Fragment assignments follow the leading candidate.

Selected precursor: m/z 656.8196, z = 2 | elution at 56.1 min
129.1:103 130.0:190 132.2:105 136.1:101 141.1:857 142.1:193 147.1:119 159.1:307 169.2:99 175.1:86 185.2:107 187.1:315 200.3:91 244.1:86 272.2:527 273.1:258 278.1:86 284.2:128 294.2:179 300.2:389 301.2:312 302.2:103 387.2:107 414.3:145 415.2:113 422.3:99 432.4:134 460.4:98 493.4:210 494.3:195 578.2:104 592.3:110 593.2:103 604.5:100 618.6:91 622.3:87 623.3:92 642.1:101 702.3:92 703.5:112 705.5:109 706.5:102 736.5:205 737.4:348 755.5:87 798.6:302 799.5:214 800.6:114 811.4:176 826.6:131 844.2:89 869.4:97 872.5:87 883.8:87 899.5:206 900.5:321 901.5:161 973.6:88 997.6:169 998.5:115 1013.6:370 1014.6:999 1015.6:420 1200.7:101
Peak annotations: 272.2: a2, 300.2: b2, 1013.6: y8, 159.1: immonium W, 493.4: y4, 899.5: y7, 736.5: y6, 294.2: y2, 414.3: b3, 147.1: y1, 136.1: immonium Y, 422.3: y3, 622.3: y5
Candidates: {"LWNYNEAQFK": "near certain"}
Molecular formula: C62H85N15O17 | Error: -0.1 ppm | Protein: Uncharacterized protein (TGME49_224700, S8F0H4) | Position in protein: 1221-1230 | Organism: Toxoplasma gondii | Precursor neutral mass: 1311.625 Da | Order not shown by the fragments: L1-W2

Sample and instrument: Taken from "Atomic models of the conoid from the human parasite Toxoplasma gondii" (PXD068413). This one is from Toxoplasma gondii. Cleaved with trypsin. MS used: Orbitrap Eclipse. Fragment m/z values are accurate only to about 0.5.